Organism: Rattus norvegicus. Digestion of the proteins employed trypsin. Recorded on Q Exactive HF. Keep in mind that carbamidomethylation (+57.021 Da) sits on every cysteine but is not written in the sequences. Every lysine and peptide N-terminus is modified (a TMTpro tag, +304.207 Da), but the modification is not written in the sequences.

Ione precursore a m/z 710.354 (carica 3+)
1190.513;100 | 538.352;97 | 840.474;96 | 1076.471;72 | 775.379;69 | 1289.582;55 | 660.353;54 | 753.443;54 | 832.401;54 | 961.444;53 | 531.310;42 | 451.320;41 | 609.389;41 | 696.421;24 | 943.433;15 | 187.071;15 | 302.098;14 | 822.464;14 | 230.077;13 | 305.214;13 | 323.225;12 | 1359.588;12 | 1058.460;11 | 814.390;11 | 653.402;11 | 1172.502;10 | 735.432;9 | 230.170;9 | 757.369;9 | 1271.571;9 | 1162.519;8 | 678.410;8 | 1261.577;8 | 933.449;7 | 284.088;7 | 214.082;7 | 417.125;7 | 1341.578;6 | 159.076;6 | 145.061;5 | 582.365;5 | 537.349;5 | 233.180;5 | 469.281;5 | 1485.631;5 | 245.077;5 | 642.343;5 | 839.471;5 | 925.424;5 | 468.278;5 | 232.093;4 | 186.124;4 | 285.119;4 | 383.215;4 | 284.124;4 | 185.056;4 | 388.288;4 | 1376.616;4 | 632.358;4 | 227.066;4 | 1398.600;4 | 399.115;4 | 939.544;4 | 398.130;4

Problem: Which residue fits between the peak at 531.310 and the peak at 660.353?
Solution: The residue matching the gap of 129.043 is glutamate (E), residue mass 129.043.

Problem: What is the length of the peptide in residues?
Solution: 15 residues long.

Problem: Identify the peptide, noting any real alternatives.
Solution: {"PEEDGEDNVSGSASK": "95%"}

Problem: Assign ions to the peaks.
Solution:
mz,ion
145.06,int(SG)
159.08,int(SA)
187.07,int(GE)
214.08,int(SGS-H2O)
227.07,int(ED-H2O)
230.08,int(DN)
232.09,int(SGS)
245.08,int(ED)
284.09,int(EDG-H2O)
302.10,int(EDG)
305.21,whole tag
417.13,int(DGED)
451.32,y1
531.31,b2
538.35,y2
609.39,y3
632.36,a3
642.34,b3-H2O
660.35,b3
678.41,y4-H2O
696.42,y4
735.43,y5-H2O
753.44,y5
757.37,b4-H2O
775.38,b4
814.39,b5-H2O
822.46,y6-H2O
832.40,b5
840.47,y6
933.45,a6
939.54,y7
943.43,b6-H2O
961.44,b6
1058.46,b7-H2O
1076.47,b7
1162.52,a8
1172.50,b8-H2O
1190.51,b8
1271.57,b9-H2O
1289.58,b9
1359.59,b10-NH3
1376.62,b10

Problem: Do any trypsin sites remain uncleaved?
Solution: None were missed.

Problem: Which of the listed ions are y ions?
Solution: y1, y2, y3, y4, y5, y6 and y7.

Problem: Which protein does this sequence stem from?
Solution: Microtubule-associated protein 1B (Map1b, P15205), residues 947 to 961.